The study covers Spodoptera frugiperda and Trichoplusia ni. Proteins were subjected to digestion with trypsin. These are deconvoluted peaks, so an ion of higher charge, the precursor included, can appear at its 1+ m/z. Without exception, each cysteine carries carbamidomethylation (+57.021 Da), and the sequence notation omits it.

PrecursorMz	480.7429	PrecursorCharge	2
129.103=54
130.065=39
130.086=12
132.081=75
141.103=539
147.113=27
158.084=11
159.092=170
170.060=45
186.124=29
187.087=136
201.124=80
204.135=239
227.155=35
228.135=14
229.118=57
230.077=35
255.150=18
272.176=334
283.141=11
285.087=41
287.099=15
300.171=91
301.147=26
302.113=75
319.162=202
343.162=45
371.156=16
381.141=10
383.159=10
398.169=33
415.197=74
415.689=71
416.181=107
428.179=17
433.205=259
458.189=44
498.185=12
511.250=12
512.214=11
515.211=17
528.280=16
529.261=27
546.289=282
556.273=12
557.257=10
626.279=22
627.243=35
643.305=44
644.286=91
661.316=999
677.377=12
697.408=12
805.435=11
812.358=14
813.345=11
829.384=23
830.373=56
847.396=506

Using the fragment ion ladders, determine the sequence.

The uncharged mass of the precursor at m/z 480.7429 (2+) is 959.471 Da.

y series, C-terminal end first, starting from the mass of water plus a proton (19.018):
y1 147.113: +128.095 = K
y2 204.135: +57.022 = G
y3 319.162: +115.027 = D
y4 433.205: +114.043 = N
y5 546.289: +113.084 = L/I
y6 661.316: +115.027 = D
y7 847.396: +186.080 = W
Spacing between the final y ion and MH+: 113.08 = L/I

Stepping through the b ions from the N-terminus, beginning from a proton (1.007):
b2 300.171: +299.164 = perhaps L/I + W (order unknown)
b3 415.197: +115.026 = D
b4 528.280: +113.083 = L/I

Record: peptide LWDLNDGK, matched; mass 959.471 Da, calculated. Caveat: nothing in these steps tells L from I.

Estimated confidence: 99%
Interpreted peaks: {"661.316": "y6", "847.396": "y7", "272.176": "a2", "546.289": "y5", "433.205": "y4", "204.135": "y2", "319.162": "y3", "159.092": "W immonium", "416.181": "y4-NH3", "300.171": "b2", "644.286": "y6-NH3", "201.124": "int(DL-CO)", "302.113": "int(WD)", "415.197": "b3", "415.689": "y7-NH3 2+", "229.118": "int(DL)", "830.373": "y7-NH3", "129.103": "y1-H2O", "343.162": "int(DLN)", "643.305": "y6-H2O", "458.189": "int(DLND)", "230.077": "int(ND)", "186.124": "y2-H2O", "147.113": "y1", "529.261": "y5-NH3", "829.384": "y7-H2O", "528.280": "b4", "287.099": "int(NDG)", "228.135": "int(LN)", "130.086": "y1-NH3"}